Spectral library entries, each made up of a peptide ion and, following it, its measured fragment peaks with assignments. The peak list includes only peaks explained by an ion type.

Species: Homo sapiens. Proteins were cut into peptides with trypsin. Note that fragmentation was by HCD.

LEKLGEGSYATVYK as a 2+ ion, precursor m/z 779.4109
m/z 1412.702 ab 2 ann b_13+i
m/z 1411.701 ab 2 ann b_13
m/z 1315.678 ab 10 ann y_12
m/z 1248.640 ab 8 ann b_12
m/z 1187.592 ab 61 ann y_11
m/z 1169.580 ab 6 ann y_11-H2O
m/z 1131.560 ab 2 ann b_11-H2O
m/z 1074.507 ab 100 ann y_10
m/z 1056.501 ab 2 ann y_10-H2O
m/z 1017.486 ab 15 ann y_9
m/z 888.444 ab 34 ann y_8
m/z 831.421 ab 6 ann y_7
m/z 814.432 ab 2 ann b_8
m/z 770.402 ab 7 ann parent-H2O²⁺
m/z 744.394 ab 5 ann y_6
m/z 722.863 ab 8 ann y_13²⁺
m/z 713.865 ab 6 ann y_13-H2O²⁺
m/z 670.375 ab 11 ann b_6
m/z 658.347 ab 70 ann y_12²⁺
m/z 652.364 ab 2 ann b_6-H2O
m/z 649.342 ab 2 ann y_12-H2O²⁺
m/z 581.328 ab 6 ann y_5
m/z 541.336 ab 6 ann b_5
m/z 510.292 ab 13 ann y_4
m/z 484.312 ab 47 ann b_4
m/z 466.302 ab 24 ann b_4-H2O
m/z 456.317 ab 4 ann a_4
m/z 428.251 ab 4 ann internal EKLG
m/z 409.243 ab 8 ann y_3
m/z 371.228 ab 18 ann b_3
m/z 353.218 ab 5 ann b_3-H2O
m/z 310.176 ab 33 ann y_2
m/z 300.153 ab 1 ann internal LGE
m/z 292.165 ab 6 ann y_2-H2O
m/z 258.144 ab 6 ann internal EK
m/z 243.133 ab 12 ann b_2
m/z 242.186 ab 2 ann internal KL
m/z 240.134 ab 18 ann internal EK-H2O
m/z 215.139 ab 15 ann a_2
m/z 147.112 ab 13 ann y_1
m/z 136.076 ab 10 ann imm. Y
m/z 130.086 ab 6 ann y_1-NH3
m/z 129.102 ab 82 ann y_1-H2O
Assignment confidence: 0.99